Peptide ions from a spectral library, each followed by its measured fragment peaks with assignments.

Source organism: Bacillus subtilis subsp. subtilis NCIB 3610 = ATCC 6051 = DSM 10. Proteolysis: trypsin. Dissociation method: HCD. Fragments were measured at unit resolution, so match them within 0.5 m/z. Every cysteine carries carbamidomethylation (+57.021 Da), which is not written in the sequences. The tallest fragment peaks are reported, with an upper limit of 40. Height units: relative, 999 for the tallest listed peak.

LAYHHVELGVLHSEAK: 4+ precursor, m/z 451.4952
• 213.15   471
• 218.15   361 = y2
• 231.12   999
• 244.14   535
• 246.16   215
• 249.18   652
• 281.25   222
• 313.39   990
• 316.19   244
• 331.22   946
• 332.19   216
• 360.13   413
• 386.73   231
• 406.17   420
• 410.51   817
• 412.12   213
• 429.55   379
• 433.28   277
• 434.21   350 = y4
• 442.93   764
• 473.24   599
• 477.17   483 = y9++
• 478.15   752
• 479.14   266
• 486.17   219
• 561.14   479
• 564.20   227 = y15+++
• 571.25   310 = y5
• 576.34   331
• 586.33   353
• 625.15   943
• 626.25   590
• 659.88   261 = y12++
• 684.25   223 = y6
• 689.26   613
• 690.34   226
• 700.27   237
• 728.33   277 = y13++
• 757.33   377
• 804.30   283
Assignment confidence: 0.99

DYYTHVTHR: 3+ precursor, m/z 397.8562
• 206.04   77
• 209.16   89
• 233.08   107
• 234.06   54
• 237.16   147
• 239.18   164
• 251.10   999 = a2 or y6+++
• 252.15   118
• 279.06   38 = b2
• 295.21   43
• 299.28   54
• 312.17   90 = y2
• 316.45   64
• 325.34   654 = y5++
• 337.08   47
• 338.17   77
• 354.01   61
• 358.18   50
• 362.27   39
• 366.26   84
• 367.03   54
• 368.21   40
• 372.27   46
• 375.87   439 = y6++
• 380.12   54
• 380.87   68
• 384.10   48
• 389.32   54
• 402.18   100
• 413.15   430 = y3
• 414.21   87 = y3 isotope
• 417.88   50
• 448.42   108
• 457.38   387 = y7++
• 512.19   543 = y4
• 513.16   133 = y4 isotope
• 538.93   53 = y8++
• 649.27   214 = y5
• 650.25   74 = y5 isotope
• 750.38   64 = y6
Assignment confidence: 0.99

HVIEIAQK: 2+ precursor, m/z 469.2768
• 209.10   999 = a2
• 210.03   92
• 213.14   63
• 235.16   117
• 236.13   88
• 237.15   816 = b2
• 238.06   80
• 239.10   65
• 240.06   120
• 243.15   125
• 257.11   137 = y2-H2O
• 258.14   266
• 275.13   139 = y2
• 332.18   197 = b3-H2O
• 342.21   81
• 346.18   240 = y3
• 350.15   143 = b3
• 356.13   102
• 427.20   90
• 442.16   71 = y4-NH3
• 451.24   142 = a4
• 452.12   66
• 459.23   161 = y4
• 460.72   277
• 466.22   147
• 479.17   330 = b4
• 480.10   61 = b4 isotope
• 564.21   86
• 579.23   136
• 588.15   119 = y5
• 592.23   283 = b5
• 593.23   93 = b5 isotope
• 663.30   245 = b6
• 664.37   69 = b6 isotope
• 684.27   79 = y6-NH3
• 701.32   694 = y6
• 702.33   198 = y6 isotope
• 765.28   62
• 800.42   266 = y7
• 801.41   83 = y7 isotope
Assignment confidence: 0.99

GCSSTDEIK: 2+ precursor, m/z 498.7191
• 201.04   229
• 211.08   77
• 212.05   77
• 214.14   170
• 218.15   353 = b2
• 239.10   413
• 240.09   71
• 242.18   51 = y2-H2O
• 260.13   193 = y2
• 271.16   109
• 305.16   92 = b3
• 328.88   105
• 371.19   85 = y3-H2O
• 372.45   432
• 385.06   213
• 386.15   74
• 389.33   53 = y3
• 415.98   137
• 420.18   49
• 433.07   58
• 442.09   58
• 455.13   48
• 463.18   73
• 470.29   241 = y8++
• 471.44   168
• 481.27   281
• 482.20   103
• 490.18   652
• 504.18   101 = y4
• 520.07   98
• 605.23   145 = y5
• 675.14   59
• 692.28   256 = y6
• 693.27   91 = y6 isotope
• 759.29   503
• 761.25   64 = y7-H2O
• 779.26   999 = y7
• 780.40   374 = y7 isotope
• 860.31   63
• 870.36   58
Assignment confidence: 0.99